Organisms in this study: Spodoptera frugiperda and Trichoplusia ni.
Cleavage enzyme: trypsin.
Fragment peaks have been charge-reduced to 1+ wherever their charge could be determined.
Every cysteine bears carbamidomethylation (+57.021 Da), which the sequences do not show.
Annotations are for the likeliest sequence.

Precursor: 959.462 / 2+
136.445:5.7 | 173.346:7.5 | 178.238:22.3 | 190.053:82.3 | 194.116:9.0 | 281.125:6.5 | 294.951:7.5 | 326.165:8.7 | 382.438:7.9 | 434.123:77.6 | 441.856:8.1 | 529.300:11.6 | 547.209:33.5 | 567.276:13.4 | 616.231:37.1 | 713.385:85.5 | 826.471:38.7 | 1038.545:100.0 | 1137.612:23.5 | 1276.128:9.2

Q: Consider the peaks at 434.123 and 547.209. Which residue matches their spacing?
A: Difference 113.086, in line with leucine or isoleucine (L/I) (residue mass 113.084).

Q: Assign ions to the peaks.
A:
529.300 → y5
713.385 → y7
826.471 → y8
1038.545 → y10
1137.612 → y11
190.053 → b1
434.123 → b3
547.209 → b4
616.231 → b5-18
567.276 → PDLPSG internal

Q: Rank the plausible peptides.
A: [Acetyl]-M[Oxidation]EDLSFVPDLPSGPLDK, probability 99%

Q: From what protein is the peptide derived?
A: Acyl-coenzyme A oxidase (LOC118266912, A0A9R0D114, Spodoptera frugiperda), residues 4 to 20 (shared; other genes: 2).

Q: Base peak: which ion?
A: The identity of the m/z 1038.545 peak is y10: the last 10 residues (PDLPSGPLDK), charge 1+.

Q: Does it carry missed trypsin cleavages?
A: No site was missed.